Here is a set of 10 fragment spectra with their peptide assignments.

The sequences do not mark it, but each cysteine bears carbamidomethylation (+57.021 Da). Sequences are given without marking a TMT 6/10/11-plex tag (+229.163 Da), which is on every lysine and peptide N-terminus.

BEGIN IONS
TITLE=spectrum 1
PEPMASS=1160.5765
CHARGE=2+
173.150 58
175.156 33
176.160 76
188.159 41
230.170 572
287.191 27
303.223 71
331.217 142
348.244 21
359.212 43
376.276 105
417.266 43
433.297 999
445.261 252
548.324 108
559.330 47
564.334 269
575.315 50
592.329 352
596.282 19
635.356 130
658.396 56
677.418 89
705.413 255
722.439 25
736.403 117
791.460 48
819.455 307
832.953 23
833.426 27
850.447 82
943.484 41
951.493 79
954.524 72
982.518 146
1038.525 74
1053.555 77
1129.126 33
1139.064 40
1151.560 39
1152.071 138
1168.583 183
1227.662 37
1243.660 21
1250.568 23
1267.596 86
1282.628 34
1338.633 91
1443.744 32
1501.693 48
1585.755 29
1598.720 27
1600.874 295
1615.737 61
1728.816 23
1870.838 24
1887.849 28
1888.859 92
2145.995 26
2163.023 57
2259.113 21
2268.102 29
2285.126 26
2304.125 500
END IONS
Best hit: TNFLNYADNSTNTSDGK [99%]
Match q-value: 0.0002; Residues whose order the peaks leave open: none
Identified fragments:
ion	m/z
intact tag	230.170
a1	303.223
b1	331.217
y1	376.276
a2	417.266
y2	433.297
b2	445.261
y3	548.324
a3	564.334
b3	592.329
y4	635.356
a4	677.418
b4	705.413
y5	736.403
a5	791.460
b5	819.455
y6-NH3	833.426
y6	850.447
y7	951.493
a6	954.524
b6	982.518
y8	1038.525
b7	1053.555
p-H2O^2	1151.560
p-NH3^2	1152.071
b8	1168.583
y10-NH3	1250.568
y10	1267.596
b9	1282.628
y11	1338.633
y12	1501.693
y13-NH3	1598.720
y13	1615.737
y14	1728.816
b15-NH3	1870.838
b15	1887.849

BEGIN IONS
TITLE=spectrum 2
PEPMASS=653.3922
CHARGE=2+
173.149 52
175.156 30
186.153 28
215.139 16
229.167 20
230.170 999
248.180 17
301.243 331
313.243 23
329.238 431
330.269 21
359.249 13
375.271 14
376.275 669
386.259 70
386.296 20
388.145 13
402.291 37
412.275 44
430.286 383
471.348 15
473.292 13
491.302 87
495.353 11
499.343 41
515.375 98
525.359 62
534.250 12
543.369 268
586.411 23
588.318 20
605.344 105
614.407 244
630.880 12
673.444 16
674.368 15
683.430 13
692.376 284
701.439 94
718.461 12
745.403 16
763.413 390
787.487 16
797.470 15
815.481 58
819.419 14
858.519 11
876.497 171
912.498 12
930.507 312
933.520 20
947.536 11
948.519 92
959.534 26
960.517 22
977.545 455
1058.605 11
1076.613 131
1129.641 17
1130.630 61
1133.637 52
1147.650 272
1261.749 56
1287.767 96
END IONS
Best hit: VTIASNDK [99%]
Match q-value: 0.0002; Residues whose order the peaks leave open: none
Identified fragments:
ion	m/z
internal-TI	215.139
intact tag	230.170
a1	301.243
b1	329.238
y1-NH3	359.249
y1	376.275
internal-ASND	388.145
a2	402.291
b2-H2O	412.275
b2	430.286
y2-H2O	473.292
y2	491.302
a3	515.375
b3-H2O	525.359
b3	543.369
a4	586.411
y3-NH3	588.318
y3	605.344
b4	614.407
a5	673.444
y4-H2O	674.368
b5-H2O	683.430
y4	692.376
b5	701.439
y5-H2O	745.403
y5	763.413
a6	787.487
b6-H2O	797.470
b6	815.481
y6	876.497
b7-H2O	912.498
b7	930.507
y7-H2O	959.534
y7-NH3	960.517
y7	977.545

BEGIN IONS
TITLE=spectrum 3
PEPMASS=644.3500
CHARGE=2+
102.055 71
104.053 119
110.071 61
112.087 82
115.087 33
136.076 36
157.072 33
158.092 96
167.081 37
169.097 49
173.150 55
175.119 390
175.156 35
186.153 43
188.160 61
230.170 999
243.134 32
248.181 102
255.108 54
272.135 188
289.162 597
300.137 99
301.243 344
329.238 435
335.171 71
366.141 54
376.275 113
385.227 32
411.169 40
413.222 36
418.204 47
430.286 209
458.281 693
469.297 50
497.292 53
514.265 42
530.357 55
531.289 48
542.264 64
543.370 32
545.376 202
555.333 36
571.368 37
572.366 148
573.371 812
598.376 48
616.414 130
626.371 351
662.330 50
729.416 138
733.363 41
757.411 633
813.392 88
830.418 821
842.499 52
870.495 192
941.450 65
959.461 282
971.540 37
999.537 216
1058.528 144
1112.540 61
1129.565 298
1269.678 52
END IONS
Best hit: VEPAMIENR [99%]
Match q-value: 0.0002; Residues whose order the peaks leave open: none
Identified fragments:
ion	m/z
imm(E)	102.055
imm(M)	104.053
imm(R-NH3)	112.087
y1-NH3	158.092
internal-PA	169.097
y1	175.119
intact tag	230.170
internal-IE	243.134
y2-NH3	272.135
y2	289.162
internal-PAM	300.137
a1	301.243
b1	329.238
internal-PAMI	413.222
y3	418.204
a2	430.286
b2	458.281
y4-NH3	514.265
y4	531.289
internal-PAMIE	542.264
b3	555.333
a4	598.376
b4	626.371
y5	662.330
a5	729.416
y6	733.363
b5	757.411
y7-NH3	813.392
y7	830.418
a6	842.499
b6	870.495
y8-H2O	941.450
y8	959.461
a7	971.540
b7	999.537

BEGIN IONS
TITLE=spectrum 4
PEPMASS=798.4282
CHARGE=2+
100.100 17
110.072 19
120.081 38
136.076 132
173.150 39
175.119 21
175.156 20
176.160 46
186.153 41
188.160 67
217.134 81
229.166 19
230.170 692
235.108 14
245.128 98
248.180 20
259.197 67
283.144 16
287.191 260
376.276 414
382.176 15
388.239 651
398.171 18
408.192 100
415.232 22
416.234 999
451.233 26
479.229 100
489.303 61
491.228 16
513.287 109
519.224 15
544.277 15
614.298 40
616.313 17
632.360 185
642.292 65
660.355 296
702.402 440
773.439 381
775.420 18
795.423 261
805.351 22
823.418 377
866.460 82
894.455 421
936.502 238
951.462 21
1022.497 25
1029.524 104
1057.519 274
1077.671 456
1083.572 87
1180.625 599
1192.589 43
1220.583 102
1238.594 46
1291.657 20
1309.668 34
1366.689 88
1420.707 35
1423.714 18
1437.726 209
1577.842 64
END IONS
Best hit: GEPFYAYYK [99%]
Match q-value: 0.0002; Residues whose order the peaks leave open: none
Identified fragments:
ion	m/z
imm(F)	120.081
imm(Y)	136.076
internal-PF-CO	217.134
intact tag	230.170
internal-YA	235.108
internal-PF	245.128
a1	259.197
b1	287.191
y1	376.276
internal-FYA	382.176
a2	388.239
internal-YAY	398.171
internal-PFY	408.192
b2	416.234
internal-PFYA	479.229
b3	513.287
a4	632.360
internal-PFYAY	642.292
b4	660.355
y3	702.402
y4	773.439
a5	795.423
internal-PFYAYY	805.351
b5	823.418
a6	866.460
b6	894.455
y5	936.502
a7	1029.524
b7	1057.519
y6	1083.572
y7	1180.625
a8	1192.589
b8	1220.583
y8-H2O	1291.657
y8	1309.668

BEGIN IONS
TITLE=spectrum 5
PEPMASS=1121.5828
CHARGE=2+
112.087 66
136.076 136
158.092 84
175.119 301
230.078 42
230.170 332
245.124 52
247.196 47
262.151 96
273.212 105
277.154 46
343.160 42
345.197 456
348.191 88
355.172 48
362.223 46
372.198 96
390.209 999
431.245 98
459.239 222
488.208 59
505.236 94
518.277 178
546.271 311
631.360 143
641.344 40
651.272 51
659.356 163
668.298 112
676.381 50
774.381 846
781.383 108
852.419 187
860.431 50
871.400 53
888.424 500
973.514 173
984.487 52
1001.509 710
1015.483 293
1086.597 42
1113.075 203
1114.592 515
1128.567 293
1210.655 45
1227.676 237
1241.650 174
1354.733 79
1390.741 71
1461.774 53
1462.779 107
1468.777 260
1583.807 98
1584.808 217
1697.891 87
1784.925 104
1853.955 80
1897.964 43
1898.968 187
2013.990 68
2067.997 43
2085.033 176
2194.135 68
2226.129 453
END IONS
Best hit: DNSLDNLIIYALYDQSR [99%]
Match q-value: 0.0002; Residues whose order the peaks leave open: none
Identified fragments:
ion	m/z
imm(R-NH3)	112.087
imm(Y)	136.076
y1-NH3	158.092
y1	175.119
internal-DN	230.078
intact tag	230.170
y2-NH3	245.124
y2	262.151
internal-IY	277.154
internal-LDN	343.160
b1	345.197
internal-IYA	348.191
y3-H2O	372.198
y3	390.209
a2	431.245
b2	459.239
y4-NH3	488.208
y4	505.236
a3	518.277
b3	546.271
a4	631.360
b4-H2O	641.344
y5-NH3	651.272
b4	659.356
y5	668.298
b5	774.381
y6	781.383
y7	852.419
a6	860.431
b6-NH3	871.400
b6	888.424
a7	973.514
b7-NH3	984.487
b7	1001.509
y8	1015.483
a8	1086.597
p-NH3^2	1113.075
b8	1114.592
y9	1128.567
b9-NH3	1210.655
b9	1227.676
y10	1241.650
y11	1354.733
b10	1390.741
b11	1461.774
y12	1468.777
y13	1583.807
y16	1897.964

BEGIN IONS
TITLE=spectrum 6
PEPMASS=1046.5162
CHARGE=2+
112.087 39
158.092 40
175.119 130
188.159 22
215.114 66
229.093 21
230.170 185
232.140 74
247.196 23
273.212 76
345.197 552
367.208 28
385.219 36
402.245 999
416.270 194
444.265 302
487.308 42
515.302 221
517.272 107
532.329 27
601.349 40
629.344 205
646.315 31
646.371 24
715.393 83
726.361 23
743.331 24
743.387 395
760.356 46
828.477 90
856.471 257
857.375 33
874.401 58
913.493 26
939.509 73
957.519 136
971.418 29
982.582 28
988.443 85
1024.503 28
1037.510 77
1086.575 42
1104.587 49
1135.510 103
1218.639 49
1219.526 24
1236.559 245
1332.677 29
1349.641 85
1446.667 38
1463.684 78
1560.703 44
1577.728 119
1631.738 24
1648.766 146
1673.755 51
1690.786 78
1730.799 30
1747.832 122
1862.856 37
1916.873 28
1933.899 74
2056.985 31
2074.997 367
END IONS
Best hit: DVANNITFNNNEDGIGR [99%]
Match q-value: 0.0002; Residues whose order the peaks leave open: G14-I15
Identified fragments:
ion	m/z
imm(R-NH3)	112.087
y1-NH3	158.092
y1	175.119
y2-NH3	215.114
internal-NN	229.093
intact tag	230.170
y2	232.140
b1	345.197
y4-NH3	385.219
y4	402.245
a2	416.270
b2	444.265
a3	487.308
b3	515.302
y5	517.272
a4	601.349
b4	629.344
y6	646.315
a5	715.393
b5-NH3	726.361
y7-NH3	743.331
b5	743.387
y7	760.356
a6	828.477
b6	856.471
y8-NH3	857.375
y8	874.401
b7-H2O	939.509
b7	957.519
y9-NH3	971.418
y9	988.443
p-H2O^2	1037.510
b8-H2O	1086.575
b8	1104.587
y10	1135.510
b9	1218.639
y11-NH3	1219.526
y11	1236.559
b10	1332.677
y12	1349.641
y13-NH3	1446.667
y13	1463.684
y14-NH3	1560.703
y14	1577.728
y15-NH3	1631.738
y15	1648.766
b13-NH3	1673.755
b13	1690.786

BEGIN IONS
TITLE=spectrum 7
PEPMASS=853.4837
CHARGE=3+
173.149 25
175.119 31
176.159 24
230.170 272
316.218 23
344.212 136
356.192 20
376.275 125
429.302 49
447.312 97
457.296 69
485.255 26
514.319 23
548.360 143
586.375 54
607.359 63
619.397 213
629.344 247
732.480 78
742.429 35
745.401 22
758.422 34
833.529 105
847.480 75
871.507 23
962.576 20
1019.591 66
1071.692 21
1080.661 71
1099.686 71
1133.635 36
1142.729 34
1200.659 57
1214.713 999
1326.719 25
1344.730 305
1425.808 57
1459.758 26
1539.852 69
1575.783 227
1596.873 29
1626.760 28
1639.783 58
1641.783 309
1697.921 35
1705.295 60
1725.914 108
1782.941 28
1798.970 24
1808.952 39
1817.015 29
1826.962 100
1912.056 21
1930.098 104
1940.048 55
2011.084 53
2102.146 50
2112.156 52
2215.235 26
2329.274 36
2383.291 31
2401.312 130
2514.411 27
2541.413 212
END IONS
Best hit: NIGDIKDPNNGETIATAK [99%]
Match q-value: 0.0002; Residues whose order the peaks leave open: P8-N9
Identified fragments:
ion	m/z
intact tag	230.170
a1	316.218
b1	344.212
y1	376.275
a2	429.302
y2	447.312
b2	457.296
b3	514.319
y3	548.360
internal-DIK	586.375
y4	619.397
b4	629.344
y5	732.480
b5	742.429
y6	833.529
p-H2O^3	847.480
y7	962.576
y8	1019.591
a6	1071.692
b6	1099.686
y9	1133.635
b7	1214.713
y11-H2O	1326.719
y11	1344.730
b9	1425.808
y12	1459.758
b10	1539.852
b11	1596.873
a12	1697.921
b12	1725.914
a13	1798.970
b13-H2O	1808.952
y13	1817.015
b13	1826.962
a14	1912.056
y14	1930.098
b14	1940.048
b15	2011.084
y16	2102.146
y17	2215.235

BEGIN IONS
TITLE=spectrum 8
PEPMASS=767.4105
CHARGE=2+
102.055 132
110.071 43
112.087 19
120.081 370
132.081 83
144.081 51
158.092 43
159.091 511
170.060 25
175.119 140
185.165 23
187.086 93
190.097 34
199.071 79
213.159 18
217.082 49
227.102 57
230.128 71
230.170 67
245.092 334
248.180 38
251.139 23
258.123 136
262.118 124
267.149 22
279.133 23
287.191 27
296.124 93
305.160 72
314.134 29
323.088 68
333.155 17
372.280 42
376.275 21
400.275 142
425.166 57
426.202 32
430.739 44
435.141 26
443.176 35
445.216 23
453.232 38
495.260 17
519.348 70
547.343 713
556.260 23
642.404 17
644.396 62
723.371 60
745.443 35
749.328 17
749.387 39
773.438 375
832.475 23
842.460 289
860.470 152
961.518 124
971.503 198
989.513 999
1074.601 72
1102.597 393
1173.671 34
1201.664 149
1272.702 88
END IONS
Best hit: GLFPESELVAWG [99%]
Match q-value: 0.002; Residues whose order the peaks leave open: W11-G12
Identified fragments:
ion	m/z
imm(E)	102.055
imm(F)	120.081
imm(W)	159.091
internal-LV-CO	185.165
internal-ES-H2O	199.071
internal-LV	213.159
internal-ES	217.082
internal-PE	227.102
internal-AW-CO	230.128
intact tag	230.170
internal-AW	258.123
y2	262.118
b1	287.191
internal-PES-H2O	296.124
internal-PES	314.134
y3	333.155
a2	372.280
b2	400.275
internal-PESE	443.176
a3	519.348
b3	547.343
internal-PESEL	556.260
b4	644.396
a5	745.443
b5	773.438
a6	832.475
b6-H2O	842.460
b6	860.470
a7	961.518
b7-H2O	971.503
b7	989.513
a8	1074.601
b8	1102.597
a9	1173.671
b9	1201.664
b10	1272.702

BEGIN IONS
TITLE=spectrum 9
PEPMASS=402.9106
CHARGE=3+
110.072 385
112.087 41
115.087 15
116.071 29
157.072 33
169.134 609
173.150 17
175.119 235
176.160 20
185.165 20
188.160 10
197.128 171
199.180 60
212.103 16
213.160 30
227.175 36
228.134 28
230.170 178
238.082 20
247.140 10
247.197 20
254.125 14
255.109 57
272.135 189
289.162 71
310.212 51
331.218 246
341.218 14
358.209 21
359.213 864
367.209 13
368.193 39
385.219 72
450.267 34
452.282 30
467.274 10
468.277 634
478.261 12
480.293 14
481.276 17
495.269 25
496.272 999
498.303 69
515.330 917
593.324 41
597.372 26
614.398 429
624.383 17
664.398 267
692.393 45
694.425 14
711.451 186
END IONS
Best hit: EHPVLLNR [99%]
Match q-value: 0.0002; Residues whose order the peaks leave open: none
Identified fragments:
ion	m/z
imm(H)	110.072
imm(R-NH3)	112.087
internal-PV-CO	169.134
y1	175.119
internal-VL-CO	185.165
internal-PV	197.128
internal-LL-CO	199.180
internal-VL	213.160
internal-LL	227.175
internal-LN	228.134
intact tag	230.170
y2-NH3	272.135
y2	289.162
internal-PVL	310.212
a1	331.218
internal-LLN	341.218
b1	359.213
y3-NH3	385.219
a2	468.277
b2-H2O	478.261
b2	496.272
y4-NH3	498.303
y4	515.330
b3	593.324
y5-NH3	597.372
y5	614.398
a4	664.398
b4	692.393
y6-NH3	694.425
y6	711.451

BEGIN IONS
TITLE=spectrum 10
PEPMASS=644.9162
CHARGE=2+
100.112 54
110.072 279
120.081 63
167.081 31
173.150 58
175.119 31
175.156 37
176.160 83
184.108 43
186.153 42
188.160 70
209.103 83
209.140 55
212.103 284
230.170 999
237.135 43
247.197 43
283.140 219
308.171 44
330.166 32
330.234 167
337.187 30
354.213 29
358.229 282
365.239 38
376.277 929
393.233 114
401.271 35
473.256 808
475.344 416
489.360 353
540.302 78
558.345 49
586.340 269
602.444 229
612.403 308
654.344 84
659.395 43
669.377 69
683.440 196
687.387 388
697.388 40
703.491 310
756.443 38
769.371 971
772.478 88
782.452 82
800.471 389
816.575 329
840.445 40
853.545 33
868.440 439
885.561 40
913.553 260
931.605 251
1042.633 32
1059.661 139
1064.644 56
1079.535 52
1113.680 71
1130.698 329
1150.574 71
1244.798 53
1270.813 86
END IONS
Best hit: QDLTLLK [99%]
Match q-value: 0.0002; Residues whose order the peaks leave open: none
Identified fragments:
ion	m/z
intact tag	230.170
internal-DLT	330.166
a1	330.234
b1	358.229
y1	376.277
b2	473.256
y2	489.360
a3	558.345
b3	586.340
y3	602.444
a4	659.395
b4-H2O	669.377
b4	687.387
y4	703.491
a5	772.478
b5	800.471
y5	816.575
a6	885.561
b6	913.553
y6	931.605

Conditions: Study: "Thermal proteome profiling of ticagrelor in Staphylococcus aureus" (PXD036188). Species sampled: Staphylococcus aureus. Digestion enzyme: trypsin. These spectra were measured on Q Exactive.